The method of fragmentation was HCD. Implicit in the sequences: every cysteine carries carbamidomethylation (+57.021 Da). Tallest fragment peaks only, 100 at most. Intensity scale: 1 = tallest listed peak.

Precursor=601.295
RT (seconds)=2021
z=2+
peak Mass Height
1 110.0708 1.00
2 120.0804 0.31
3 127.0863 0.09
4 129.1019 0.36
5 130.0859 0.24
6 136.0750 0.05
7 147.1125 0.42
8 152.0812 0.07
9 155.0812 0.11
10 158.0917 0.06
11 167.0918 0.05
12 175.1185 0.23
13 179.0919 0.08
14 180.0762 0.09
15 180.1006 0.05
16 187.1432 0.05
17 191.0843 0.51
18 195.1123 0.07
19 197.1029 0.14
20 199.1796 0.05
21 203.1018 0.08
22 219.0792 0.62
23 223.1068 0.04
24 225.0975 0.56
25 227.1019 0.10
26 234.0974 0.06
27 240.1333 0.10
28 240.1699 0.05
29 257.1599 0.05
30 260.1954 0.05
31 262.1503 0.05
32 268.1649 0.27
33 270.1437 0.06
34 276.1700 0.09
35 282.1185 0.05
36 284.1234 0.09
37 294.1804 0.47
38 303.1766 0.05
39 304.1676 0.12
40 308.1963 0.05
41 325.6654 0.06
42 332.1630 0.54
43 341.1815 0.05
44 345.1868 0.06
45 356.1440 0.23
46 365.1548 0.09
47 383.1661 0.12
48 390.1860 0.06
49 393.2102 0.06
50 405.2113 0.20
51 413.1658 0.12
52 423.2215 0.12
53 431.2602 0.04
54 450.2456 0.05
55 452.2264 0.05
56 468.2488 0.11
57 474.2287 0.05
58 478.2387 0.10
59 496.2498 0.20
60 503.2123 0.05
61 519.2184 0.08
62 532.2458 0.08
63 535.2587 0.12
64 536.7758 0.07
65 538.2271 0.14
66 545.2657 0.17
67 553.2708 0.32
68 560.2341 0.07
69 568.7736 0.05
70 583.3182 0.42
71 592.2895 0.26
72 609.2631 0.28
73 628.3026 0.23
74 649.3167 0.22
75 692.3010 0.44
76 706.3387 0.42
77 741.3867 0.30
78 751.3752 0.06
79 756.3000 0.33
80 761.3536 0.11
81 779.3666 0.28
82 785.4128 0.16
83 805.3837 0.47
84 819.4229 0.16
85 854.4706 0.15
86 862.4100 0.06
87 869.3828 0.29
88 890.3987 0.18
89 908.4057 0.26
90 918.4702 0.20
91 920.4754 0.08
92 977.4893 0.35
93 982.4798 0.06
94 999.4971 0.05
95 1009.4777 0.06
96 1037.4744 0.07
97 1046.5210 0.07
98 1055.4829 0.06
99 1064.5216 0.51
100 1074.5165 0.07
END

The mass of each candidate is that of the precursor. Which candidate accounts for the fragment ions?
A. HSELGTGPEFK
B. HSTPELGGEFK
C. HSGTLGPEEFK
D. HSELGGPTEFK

Final answer: C, HSGTLGPEEFK. Matched b and y ions stand at 10 for A, 10 for B, 19 for C and 10 for D.

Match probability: 0.99
Assigned peaks:
H immonium 110.0708
F immonium 120.0804
int(GP-28) 127.0863
y1-18 129.1019
y1-17 130.0859
y1 147.1125
int(GP) 155.0812
a2 197.1029
b2 225.0975
int(PE) 227.1019
int(LGP) 268.1649
y2-18 276.1700
b3 282.1185
int(GPE) 284.1234
y2 294.1804
b7^2 325.6654
int(PEE) 356.1440
b4-18 365.1548
b4 383.1661
b8^2 390.1860
y3-18 405.2113
int(GPEE) 413.1658
y3 423.2215
y8-17^2 452.2264
b5-18 478.2387
b5 496.2498
int(PEEF) 503.2123
b6-18 535.2587
b6 553.2708
prec-18^2 592.2895
y5 649.3167
y6 706.3387
a8 751.3752
b8-18 761.3536
b8 779.3666
y7 819.4229
b9-18 890.3987
b9 908.4057
y8 920.4754
y9 977.4893
b10-18 1037.4744
y10-18 1046.5210
b10 1055.4829
y10 1064.5216